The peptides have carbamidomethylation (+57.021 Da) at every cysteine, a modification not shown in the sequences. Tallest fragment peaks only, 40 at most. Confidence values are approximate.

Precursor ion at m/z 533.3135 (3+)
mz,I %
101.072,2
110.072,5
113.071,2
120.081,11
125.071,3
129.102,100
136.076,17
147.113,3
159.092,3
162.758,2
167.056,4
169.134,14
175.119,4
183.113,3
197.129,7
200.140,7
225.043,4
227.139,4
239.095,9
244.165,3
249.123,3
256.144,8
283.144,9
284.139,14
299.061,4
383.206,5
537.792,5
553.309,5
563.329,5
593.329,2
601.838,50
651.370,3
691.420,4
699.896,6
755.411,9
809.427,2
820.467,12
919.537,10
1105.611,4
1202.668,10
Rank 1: AKPVPWVEKYRPK
Posterior probability: 99%
Mods: none; Theoretical neutral mass: 1596.9140 Da; Explained intensity: 68%; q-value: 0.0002; Organism: Homo sapiens; Order not fixed by the main ion series: A1-K2, Y10-R11
Annotated peaks:
129.102: y1-H2O
136.076: Imm-Y
147.113: y1
159.092: Imm-W
183.113: b2-NH3
200.140: b2
227.139: y2-NH3
244.165: y2
383.206: int(VPW)
553.309: y8²⁺
563.329: y4
593.329: y9-NH3²⁺
601.838: y9²⁺
651.370: y10²⁺
691.420: y5
699.896: y11²⁺
820.467: y6
919.537: y7
1105.611: y8
1202.668: y9

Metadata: This sample is of Homo sapiens origin. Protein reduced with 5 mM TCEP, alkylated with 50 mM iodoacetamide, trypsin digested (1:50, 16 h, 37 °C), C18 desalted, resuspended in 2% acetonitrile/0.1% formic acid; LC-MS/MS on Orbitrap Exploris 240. Protease: trypsin. Acquisition: HCD on Orbitrap Exploris 240.